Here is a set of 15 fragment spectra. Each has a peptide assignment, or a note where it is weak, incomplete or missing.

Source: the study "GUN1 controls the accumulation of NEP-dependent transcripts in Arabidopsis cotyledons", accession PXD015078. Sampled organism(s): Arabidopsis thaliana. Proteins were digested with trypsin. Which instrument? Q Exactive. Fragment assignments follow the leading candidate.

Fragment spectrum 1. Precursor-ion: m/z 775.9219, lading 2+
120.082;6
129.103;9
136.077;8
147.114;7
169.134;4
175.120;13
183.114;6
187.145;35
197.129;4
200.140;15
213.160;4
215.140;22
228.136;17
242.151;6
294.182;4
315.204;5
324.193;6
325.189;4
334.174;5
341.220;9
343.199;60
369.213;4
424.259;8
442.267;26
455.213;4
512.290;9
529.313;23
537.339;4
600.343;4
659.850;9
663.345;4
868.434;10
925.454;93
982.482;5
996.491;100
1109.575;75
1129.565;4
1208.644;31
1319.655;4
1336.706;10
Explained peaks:
175.12	y1
529.31	y5
868.43	y9
925.45	y10
996.49	y11
1109.58	y12
1208.64	y13
1336.71	y14
215.14	b2
343.20	b3
442.27	b4
512.29	y5-NH3
659.85	y14-H2O++
197.13	b2-H2O
325.19	b3-H2O
424.26	b4-H2O
537.34	b5-H2O
187.15	a2
315.20	a3
200.14	int(QV-CO)
213.16	int(VL)
228.14	int(QV)
242.15	int(IQ)
341.22	int(IQV)
Putative IDs:
1) TIQVLAGD(-h2o)GNAPGSIR (0.85)
Chemical formula: C66H111N21O22 | Share of listed intensity explained: 87% | Backbone bonds with an ion: 8 of 15

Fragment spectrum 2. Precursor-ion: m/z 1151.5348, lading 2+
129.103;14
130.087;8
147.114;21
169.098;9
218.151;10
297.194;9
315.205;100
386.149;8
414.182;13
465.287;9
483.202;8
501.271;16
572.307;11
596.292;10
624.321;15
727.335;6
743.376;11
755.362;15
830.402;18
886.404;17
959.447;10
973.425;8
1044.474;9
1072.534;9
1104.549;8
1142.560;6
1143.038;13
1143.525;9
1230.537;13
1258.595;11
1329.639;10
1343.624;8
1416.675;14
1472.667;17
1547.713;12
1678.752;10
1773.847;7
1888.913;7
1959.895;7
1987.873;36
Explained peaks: no ion series assigned
Putative IDs: no confident match

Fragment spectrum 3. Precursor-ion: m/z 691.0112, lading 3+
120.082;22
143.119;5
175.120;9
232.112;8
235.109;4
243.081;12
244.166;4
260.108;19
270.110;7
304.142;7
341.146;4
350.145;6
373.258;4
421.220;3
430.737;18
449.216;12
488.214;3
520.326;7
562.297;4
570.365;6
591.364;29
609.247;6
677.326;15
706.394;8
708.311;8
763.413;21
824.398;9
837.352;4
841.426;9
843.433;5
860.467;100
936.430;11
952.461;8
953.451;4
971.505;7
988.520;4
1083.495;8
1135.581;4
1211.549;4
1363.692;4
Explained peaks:
175.12	y1
373.26	y3
520.33	y4
591.36	y5
706.39	y6
763.41	y7
860.47	y8
430.74	y8++
988.52	y9
1363.69	y12
260.11	b2
609.25	b5
708.31	b6
936.43	b8
1083.50	b9
1211.55	b10
843.43	y8-NH3
971.51	y9-NH3
232.11	a2
270.11	int(PGD)
341.15	int(PGDA)
350.15	int(PS(fo)H)
449.22	int(PS(fo)HV)
488.21	int(DFQP)
562.30	int(PS(fo)HVL)
677.33	int(PS(fo)HVLD)
120.08	F immonium
Putative IDs:
1) VC(cam)PS(fo)HVLDFQPGDAFVVR (0.85)
Chemical formula: C93H139N25O27S | Share of listed intensity explained: 82% | Backbone bonds with an ion: 12 of 17

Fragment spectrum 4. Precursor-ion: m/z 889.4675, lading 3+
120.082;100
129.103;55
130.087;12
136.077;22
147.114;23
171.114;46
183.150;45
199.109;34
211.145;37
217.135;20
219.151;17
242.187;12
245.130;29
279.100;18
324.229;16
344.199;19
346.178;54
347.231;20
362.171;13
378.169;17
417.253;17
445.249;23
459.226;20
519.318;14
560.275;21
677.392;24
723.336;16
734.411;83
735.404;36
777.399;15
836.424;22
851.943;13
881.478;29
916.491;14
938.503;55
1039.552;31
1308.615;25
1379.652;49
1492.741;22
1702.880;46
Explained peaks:
147.11	y1
347.23	y3
519.32	y5
677.39	y7
734.41	y8
881.48	y9
938.50	y10
1039.55	y11
1308.62	y14
1379.65	y15
1492.74	y16
1702.88	y18
851.94	y18++
199.11	b2
346.18	b3
445.25	b4
560.28	b5
723.34	b6
836.42	b7
129.10	y1-H2O
130.09	y1-NH3
171.11	a2
417.25	a4
183.15	int(PI-CO)
211.15	int(PI)
217.14	int(PF-CO)
242.19	int(LK)
245.13	int(PF)
279.10	int(DY)
324.23	int(PII)
344.20	int(PFV)
362.17	int(FVD)
378.17	int(VDY)
459.23	int(PFVD)
120.08	F immonium
136.08	Y immonium
Putative IDs:
1) TPFVDYLKPIIAD(-h2o)GDTGFGGTTATVK (0.45)
2) TPFVDYLKPIIADGD(-h2o)TGFGGTTATVK (0.45)

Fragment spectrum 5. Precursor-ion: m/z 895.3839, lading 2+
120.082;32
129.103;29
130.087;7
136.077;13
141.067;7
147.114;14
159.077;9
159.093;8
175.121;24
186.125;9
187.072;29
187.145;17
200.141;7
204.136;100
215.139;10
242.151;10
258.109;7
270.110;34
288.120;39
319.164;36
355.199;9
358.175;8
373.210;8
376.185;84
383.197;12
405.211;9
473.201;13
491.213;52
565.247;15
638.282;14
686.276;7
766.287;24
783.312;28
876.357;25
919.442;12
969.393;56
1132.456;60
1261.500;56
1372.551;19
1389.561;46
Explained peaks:
175.12	y1
405.21	y3
565.25	y4
783.31	y5
969.39	y6
1132.46	y7
1261.50	y8
1389.56	y9
187.07	b2
288.12	b3
766.29	y5-NH3
686.28	y9-H2O++
270.11	b3-H2O
383.20	b4-H2O
159.08	a2
187.15	int(TL-CO)
215.14	int(TL)
242.15	int(LQ)
258.11	int(QE)
136.08	Y immonium
159.09	W immonium
Putative IDs:
1) GETLQEYWW(diox)C(cam)TER (0.90)
Chemical formula: C78H108N20O27S | Share of listed intensity explained: 51% | Backbone bonds with an ion: 10 of 12

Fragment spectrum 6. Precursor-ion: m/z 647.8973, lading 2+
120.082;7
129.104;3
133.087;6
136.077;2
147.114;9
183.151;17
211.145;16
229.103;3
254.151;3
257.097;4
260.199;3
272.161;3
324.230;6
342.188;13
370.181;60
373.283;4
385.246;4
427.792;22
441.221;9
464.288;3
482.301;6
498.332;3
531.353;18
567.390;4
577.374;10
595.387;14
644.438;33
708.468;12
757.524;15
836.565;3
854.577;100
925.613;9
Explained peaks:
147.11	y1
260.20	y2
373.28	y3
531.35	y5
644.44	y6
757.52	y7
854.58	y8
427.79	y8++
925.61	y9
257.10	b2
370.18	b3
441.22	b4
129.10	y1-H2O
836.57	y8-H2O
567.39	y11-H2O++
229.10	a2
342.19	a3
183.15	int(PL-CO)
211.15	int(PL)
254.15	int(LGT-H2O)
272.16	int(LGT)
324.23	int(PLL)
385.25	int(LLGT)
482.30	int(PLLGT)
595.39	int(PLLGTL)
Putative IDs:
1) C(pyrocam)LLAPLLGTLIK (0.75)

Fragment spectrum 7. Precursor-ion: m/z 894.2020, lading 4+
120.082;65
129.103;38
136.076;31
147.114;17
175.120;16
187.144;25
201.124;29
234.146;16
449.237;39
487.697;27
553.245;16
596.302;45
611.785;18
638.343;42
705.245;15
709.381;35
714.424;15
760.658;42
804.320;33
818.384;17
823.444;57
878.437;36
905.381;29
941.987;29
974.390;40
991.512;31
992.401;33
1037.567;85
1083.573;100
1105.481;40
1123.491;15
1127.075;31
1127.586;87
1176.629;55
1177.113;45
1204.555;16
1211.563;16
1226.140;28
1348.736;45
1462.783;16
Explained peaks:
147.11	y1
234.15	y2
449.24	y5
596.30	y6
709.38	y7
823.44	y8
1037.57	y10
1348.74	y13
1462.78	y14
941.99	y18++
991.51	y19++
1083.57	y21++
1127.08	y22++
1176.63	y23++
1226.14	y24++
1123.49	b11
129.10	y1-H2O
705.25	b7-H2O
804.32	b8-H2O
905.38	b9-H2O
992.40	b10-H2O
1105.48	b11-H2O
1204.56	b12-H2O
201.12	int(TV)
120.08	F immonium
136.08	Y immonium
Putative IDs:
1) N(deam)GNDYGTVTSIVVSPSVGPHENPTITINLFGSASK (0.75)
2) NGN(deam)DYGTVTSIVVSPSVGPHENPTITINLFGSASK (0.10)

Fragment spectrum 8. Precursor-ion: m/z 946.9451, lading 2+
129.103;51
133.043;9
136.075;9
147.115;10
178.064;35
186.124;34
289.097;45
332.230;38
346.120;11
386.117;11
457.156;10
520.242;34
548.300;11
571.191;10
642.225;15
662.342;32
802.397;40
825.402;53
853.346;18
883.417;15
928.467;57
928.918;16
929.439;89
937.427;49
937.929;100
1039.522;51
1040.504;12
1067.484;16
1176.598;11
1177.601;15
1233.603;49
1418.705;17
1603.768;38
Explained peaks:
147.12	y1
332.23	y3
548.30	y5
662.34	y6
825.40	y7
1039.52	y9
1176.60	y10
1233.60	y11
1418.71	y13
1603.77	y16
802.40	y16++
289.10	b2
346.12	b3
853.35	b9
1067.48	b11
129.10	y1-H2O
386.12	b4-NH3
457.16	b5-NH3
571.19	b6-NH3
642.23	b7-NH3
133.04	a1
937.43	p-H2O++
937.93	p-NH3++
186.12	int(GK)
136.08	Y immonium
1177.60	y10 isotope
Putative IDs:
1) C(cam)QGGANAGHTIYNSEGKK via the M+1 peak (0.99)
Chemical formula: C77H122N26O28S | Share of listed intensity explained: 74% | Backbone bonds with an ion: 11 of 17

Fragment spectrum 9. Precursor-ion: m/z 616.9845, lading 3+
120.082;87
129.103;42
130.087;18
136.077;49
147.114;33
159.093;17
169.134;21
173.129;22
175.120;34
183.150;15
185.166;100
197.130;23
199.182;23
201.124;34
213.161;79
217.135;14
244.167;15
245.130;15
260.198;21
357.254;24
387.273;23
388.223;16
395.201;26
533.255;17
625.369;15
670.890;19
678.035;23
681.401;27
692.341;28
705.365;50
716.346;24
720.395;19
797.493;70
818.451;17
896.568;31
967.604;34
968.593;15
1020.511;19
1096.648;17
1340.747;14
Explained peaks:
147.11	y1
260.20	y2
705.37	y6
818.45	y7
1020.51	y9
716.35	b6
129.10	y1-H2O
130.09	y1-NH3
Putative IDs:
1) S(fo)KIETELSDIC(cam)DGILK (0.20)
2) (fo)-SKIETELSDIC(cam)DGILK (0.10)
3) SKIET(fo)ELSDIC(cam)DGILK (0.05)

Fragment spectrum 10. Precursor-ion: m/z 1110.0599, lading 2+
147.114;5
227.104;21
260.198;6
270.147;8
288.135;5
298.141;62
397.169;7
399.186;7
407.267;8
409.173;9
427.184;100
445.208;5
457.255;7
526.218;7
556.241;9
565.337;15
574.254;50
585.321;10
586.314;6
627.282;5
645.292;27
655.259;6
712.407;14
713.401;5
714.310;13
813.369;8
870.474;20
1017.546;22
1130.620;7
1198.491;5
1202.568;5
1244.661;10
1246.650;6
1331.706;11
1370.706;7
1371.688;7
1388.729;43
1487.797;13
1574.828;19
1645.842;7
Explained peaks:
147.11	y1
260.20	y2
407.27	y3
565.34	y5
712.41	y6
870.47	y8
1017.55	y9
1130.62	y10
1331.71	y12
1388.73	y13
1487.80	y14
1574.83	y15
227.10	b2
298.14	b3
427.18	b4
574.25	b5
645.29	b6
1202.57	b12
1370.71	y13-H2O
1371.69	y13-NH3
409.17	b4-H2O
556.24	b5-H2O
627.28	b6-H2O
714.31	b7-H2O
270.15	a3
399.19	a4
445.21	int(PAEF)
Putative IDs:
1) (fo)-TPAEFASVGSNIFGTFGTFLK (0.65)
2) T(fo)PAEFASVGSNIFGTFGTFLK (0.20)

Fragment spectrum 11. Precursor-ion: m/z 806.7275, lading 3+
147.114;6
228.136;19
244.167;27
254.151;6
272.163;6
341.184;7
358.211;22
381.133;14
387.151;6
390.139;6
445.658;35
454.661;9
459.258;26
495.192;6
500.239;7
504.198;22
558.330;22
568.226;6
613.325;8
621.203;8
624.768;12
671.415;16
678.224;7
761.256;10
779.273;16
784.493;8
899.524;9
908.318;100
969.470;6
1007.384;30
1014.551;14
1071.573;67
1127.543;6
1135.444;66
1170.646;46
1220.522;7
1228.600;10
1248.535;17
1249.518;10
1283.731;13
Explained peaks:
147.11	y1
244.17	y2
358.21	y3
459.26	y4
558.33	y5
671.42	y6
784.49	y7
899.52	y8
1014.55	y9
1071.57	y10
1170.65	y11
1283.73	y12
621.20	b5
678.22	b6
779.27	b7
908.32	b8
1007.38	b9
1135.44	b10
1248.54	b11
341.18	y3-NH3
1127.54	y21-NH3++
761.26	b7-H2O
228.14	int(VQ)
387.15	int(VGDD)
Putative IDs:
1) M(ox)TTE(-h2o)C(cam)GTEVQIVGDDLLVTNPK (0.30)
2) M(ox)T(-h2o)TEC(cam)GTEVQIVGDDLLVTNPK (0.25)
3) M(ox)TT(-h2o)EC(cam)GTEVQIVGDDLLVTNPK (0.25)

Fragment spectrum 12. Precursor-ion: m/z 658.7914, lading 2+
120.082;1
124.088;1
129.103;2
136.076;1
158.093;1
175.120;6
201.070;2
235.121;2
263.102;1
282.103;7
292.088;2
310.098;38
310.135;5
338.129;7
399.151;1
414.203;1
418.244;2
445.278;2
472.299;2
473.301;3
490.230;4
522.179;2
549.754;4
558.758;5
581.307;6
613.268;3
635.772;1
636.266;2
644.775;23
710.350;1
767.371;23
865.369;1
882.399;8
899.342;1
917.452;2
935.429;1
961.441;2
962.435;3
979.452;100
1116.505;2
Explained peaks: no ion series assigned
Putative IDs: not identified

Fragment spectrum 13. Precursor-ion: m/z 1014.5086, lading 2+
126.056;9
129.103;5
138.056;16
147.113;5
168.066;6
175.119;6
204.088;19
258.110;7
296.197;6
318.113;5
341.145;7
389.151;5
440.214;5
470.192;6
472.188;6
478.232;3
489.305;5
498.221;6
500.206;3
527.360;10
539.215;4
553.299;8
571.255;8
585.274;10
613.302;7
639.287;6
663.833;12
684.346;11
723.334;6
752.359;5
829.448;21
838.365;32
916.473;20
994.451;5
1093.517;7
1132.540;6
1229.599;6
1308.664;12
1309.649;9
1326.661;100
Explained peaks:
147.11	y1
489.31	y5
829.45	y8
1132.54	y11
1229.60	y12
1326.66	y13
663.83	y13++
129.10	y1-H2O
1308.66	y13-H2O
1309.65	y13-NH3
585.27	b6-H2O
684.35	b7-H2O
258.11	int(GEA)
318.11	int(MGE)
341.15	int(PQN(deam))
389.15	int(MGEA)
470.19	int(EPQN(deam))
498.22	int(PPSSE)
Putative IDs:
1) LMGEATVPPSSEPQN(deam)GVVSK (0.85)
Chemical formula: C86H142N22O32S | Share of listed intensity explained: 55% | Backbone bonds with an ion: 6 of 19

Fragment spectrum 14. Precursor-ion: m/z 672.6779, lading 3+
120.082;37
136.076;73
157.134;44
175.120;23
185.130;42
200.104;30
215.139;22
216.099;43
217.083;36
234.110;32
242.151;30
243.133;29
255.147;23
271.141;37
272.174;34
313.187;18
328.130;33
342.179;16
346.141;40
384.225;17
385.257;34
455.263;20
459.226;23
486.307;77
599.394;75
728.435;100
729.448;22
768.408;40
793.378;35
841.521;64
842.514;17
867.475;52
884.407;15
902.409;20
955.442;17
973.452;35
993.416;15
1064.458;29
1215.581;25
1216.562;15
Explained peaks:
234.11	y2
185.13	b2
902.41	b9
973.45	b10
1215.58	b12
216.10	y2-H2O
217.08	y2-NH3
884.41	b9-H2O
955.44	b10-H2O
157.13	a2
271.14	int(AQA)
313.19	int(IAQ)
342.18	int(AQAA)
384.23	int(IAQA)
Putative IDs:
1) LASASS(fo)VEEALEIAQAALQS (0.15)
2) LASAS(fo)SVEEALEIAQAALQS (0.10)
3) LAS(fo)ASSVEEALEIAQAALQS (0.10)

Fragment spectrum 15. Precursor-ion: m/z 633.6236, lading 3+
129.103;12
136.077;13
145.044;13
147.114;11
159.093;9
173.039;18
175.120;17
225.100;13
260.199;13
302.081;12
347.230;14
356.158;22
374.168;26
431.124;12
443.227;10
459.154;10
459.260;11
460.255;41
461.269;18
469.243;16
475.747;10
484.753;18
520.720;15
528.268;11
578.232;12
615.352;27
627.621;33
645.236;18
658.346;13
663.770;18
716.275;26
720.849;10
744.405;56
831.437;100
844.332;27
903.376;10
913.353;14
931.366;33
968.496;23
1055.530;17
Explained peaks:
175.12	y1
460.26	y4
744.41	y7
831.44	y8
968.50	y9
484.75	y9++
1055.53	y10
528.27	y10++
720.85	y13++
459.15	b4
645.24	b5
716.28	b6
844.33	b7
931.37	b8
578.23	b10++
663.77	b12++
443.23	y4-NH3
475.75	y9-H2O++
913.35	b8-H2O
903.38	a8
627.62	p-H2O+++
225.10	int(SH)
159.09	W immonium
Putative IDs:
1) M(ox)AEE(-h2o)WAQSHSGNLPSTR (0.45)
2) M(ox)AE(-h2o)EWAQSHSGNLPSTR (0.45)